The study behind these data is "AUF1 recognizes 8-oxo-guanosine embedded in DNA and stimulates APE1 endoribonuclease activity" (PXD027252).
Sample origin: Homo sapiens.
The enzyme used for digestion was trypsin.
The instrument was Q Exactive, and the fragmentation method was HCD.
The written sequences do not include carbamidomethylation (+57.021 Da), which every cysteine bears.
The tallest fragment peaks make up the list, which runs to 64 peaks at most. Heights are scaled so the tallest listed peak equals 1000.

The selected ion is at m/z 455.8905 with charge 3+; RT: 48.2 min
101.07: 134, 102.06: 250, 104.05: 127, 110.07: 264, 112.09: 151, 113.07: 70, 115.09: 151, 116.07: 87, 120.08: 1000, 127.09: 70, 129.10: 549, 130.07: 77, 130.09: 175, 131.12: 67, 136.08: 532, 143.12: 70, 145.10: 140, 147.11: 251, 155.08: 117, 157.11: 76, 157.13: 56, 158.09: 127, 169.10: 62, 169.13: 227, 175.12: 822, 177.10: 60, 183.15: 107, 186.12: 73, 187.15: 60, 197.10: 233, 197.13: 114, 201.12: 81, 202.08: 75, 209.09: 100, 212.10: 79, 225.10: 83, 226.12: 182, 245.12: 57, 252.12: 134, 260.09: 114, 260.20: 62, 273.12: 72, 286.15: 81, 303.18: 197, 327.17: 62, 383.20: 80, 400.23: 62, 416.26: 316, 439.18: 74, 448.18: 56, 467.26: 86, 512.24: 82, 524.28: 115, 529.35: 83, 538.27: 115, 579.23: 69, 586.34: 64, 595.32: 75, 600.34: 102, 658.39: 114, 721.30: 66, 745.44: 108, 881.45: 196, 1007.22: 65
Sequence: GKM(ox)DMEEIIQR
Certainty: medium
Other possibilities: GKMDM(ox)EEIIQR [very low]
Too few site-determining ions to place the modification firmly.
Measured neutral mass: 1364.650 Da
Peak identities (top candidate):
- imm Q, 101.07
- imm E, 102.06
- imm M, 104.05
- imm R-NH3, 112.09
- y1-H2O, 157.11
- y1-NH3, 158.09
- b2-NH3, 169.10
- y1, 175.12
- b2, 186.12
- y2-NH3, 286.15
- y2, 303.18
- y3, 416.26
- b4, 448.18
- y4, 529.35
- b5, 579.23
- y5, 658.39